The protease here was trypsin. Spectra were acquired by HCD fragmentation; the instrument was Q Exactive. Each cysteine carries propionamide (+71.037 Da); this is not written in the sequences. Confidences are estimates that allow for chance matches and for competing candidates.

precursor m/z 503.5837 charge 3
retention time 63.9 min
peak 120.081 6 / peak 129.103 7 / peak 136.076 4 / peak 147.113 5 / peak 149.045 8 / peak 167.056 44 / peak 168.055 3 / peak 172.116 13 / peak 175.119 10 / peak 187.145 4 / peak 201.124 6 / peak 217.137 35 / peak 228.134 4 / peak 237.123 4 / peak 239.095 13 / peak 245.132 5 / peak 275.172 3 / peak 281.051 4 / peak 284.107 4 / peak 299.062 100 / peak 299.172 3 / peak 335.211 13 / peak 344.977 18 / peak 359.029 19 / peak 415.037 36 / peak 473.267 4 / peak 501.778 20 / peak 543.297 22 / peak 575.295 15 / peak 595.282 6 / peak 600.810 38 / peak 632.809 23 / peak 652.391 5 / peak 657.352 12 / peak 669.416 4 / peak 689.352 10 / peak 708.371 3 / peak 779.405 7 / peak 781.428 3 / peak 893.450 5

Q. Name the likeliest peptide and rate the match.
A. MLDM(ox)GFEPQIRR (99%)

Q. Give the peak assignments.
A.
imm(F)	120.081
y1	175.119
a2	217.137
b2	245.132
y5(2+)	335.211
y7(2+)	473.267
y8(2+)	501.778
y9-CH4SO(2+)	543.297
y9(2+)	575.295
y10-CH4SO(2+)	600.810
y10(2+)	632.809
y5-NH3	652.391
y11-CH4SO(2+)	657.352
y5	669.416
y11(2+)	689.352
y6-NH3	781.428